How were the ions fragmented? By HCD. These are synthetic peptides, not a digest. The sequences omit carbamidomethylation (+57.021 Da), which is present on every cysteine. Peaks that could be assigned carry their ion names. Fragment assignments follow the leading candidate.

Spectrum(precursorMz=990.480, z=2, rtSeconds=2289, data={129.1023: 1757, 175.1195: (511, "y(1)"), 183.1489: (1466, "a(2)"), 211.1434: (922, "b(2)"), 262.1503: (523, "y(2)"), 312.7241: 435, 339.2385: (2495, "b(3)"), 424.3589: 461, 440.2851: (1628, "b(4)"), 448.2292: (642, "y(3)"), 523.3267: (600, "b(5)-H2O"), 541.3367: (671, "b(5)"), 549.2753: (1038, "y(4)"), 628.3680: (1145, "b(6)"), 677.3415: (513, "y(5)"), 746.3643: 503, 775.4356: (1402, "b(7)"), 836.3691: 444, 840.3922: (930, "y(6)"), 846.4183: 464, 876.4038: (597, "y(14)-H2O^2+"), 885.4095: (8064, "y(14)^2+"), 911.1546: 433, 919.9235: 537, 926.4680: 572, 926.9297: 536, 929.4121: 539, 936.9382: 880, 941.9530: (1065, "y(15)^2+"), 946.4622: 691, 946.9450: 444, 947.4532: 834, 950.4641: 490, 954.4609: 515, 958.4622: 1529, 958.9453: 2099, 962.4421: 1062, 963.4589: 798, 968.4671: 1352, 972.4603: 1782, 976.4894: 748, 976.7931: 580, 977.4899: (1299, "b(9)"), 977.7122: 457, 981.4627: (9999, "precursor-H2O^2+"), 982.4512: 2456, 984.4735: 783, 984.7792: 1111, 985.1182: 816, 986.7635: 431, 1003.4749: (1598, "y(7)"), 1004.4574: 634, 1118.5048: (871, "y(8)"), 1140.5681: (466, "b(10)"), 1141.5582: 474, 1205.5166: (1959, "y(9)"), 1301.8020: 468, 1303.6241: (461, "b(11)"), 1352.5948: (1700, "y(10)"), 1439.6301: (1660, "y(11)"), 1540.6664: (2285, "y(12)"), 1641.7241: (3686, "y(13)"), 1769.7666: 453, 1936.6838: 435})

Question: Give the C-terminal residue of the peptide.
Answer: Residue: arginine (R).

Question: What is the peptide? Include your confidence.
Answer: PIKTTSFSDYYQTWSR
Assignment confidence: very high, 99%

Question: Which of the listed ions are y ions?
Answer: y1, y2, y3, y4, y5, y6, y7, y8, y9, y10, y11, y12, y13, y14 and y15.

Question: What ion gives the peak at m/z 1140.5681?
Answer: What appears at m/z 1140.5681 is b(10), namely the first 10 residues (PIKTTSFSDY), charge 1+.

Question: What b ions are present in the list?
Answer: b2, b3, b4, b5, b6, b7, b9, b10 and b11.

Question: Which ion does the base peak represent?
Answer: Peak at m/z 981.4627, assigned precursor-H2O^2+: the whole peptide after loss of water.